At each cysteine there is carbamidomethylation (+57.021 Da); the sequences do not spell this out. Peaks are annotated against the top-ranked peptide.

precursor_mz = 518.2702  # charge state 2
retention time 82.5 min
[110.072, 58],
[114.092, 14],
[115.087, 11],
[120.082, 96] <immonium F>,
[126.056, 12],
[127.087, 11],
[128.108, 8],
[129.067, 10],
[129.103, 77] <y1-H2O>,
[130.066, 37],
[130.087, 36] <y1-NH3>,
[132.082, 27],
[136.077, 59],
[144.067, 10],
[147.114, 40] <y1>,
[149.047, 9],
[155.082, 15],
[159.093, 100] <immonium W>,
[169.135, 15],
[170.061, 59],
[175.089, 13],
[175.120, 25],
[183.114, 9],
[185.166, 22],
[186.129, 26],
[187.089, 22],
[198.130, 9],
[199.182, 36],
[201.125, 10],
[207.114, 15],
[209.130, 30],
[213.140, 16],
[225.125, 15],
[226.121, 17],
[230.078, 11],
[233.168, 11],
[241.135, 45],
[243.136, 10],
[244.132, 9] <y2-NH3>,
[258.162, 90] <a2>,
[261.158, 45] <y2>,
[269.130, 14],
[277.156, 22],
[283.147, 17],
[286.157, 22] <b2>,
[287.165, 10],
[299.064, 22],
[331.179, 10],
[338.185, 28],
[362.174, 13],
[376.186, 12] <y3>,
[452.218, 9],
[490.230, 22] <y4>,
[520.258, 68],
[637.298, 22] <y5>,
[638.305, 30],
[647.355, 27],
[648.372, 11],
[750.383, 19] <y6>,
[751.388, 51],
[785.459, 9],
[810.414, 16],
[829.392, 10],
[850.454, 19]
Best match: WVIFNDNK
Certainty: high, 99%
Formula: C49H70N12O13 | Monoisotopic mass: 1034.5185 Da | Precursor error: +7.1 ppm | Backbone bonds with an ion: 6 of 7 | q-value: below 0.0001 | From protein: Ubiquitin carboxyl-terminal hydrolase (A0A8R2AHL9) | Location: 774-781 | Organism: Bombyx mori | Precursor neutral mass: 1034.526 Da | Residues whose order the peaks leave open: W1-V2

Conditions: Sampled organism(s): Bombyx mori. Sample details: material: whole animal; time: egg, freshly laid (white); stage: egg. Digestion enzyme: trypsin. Spectra were recorded on Orbitrap Exploris 480 using HCD fragmentation.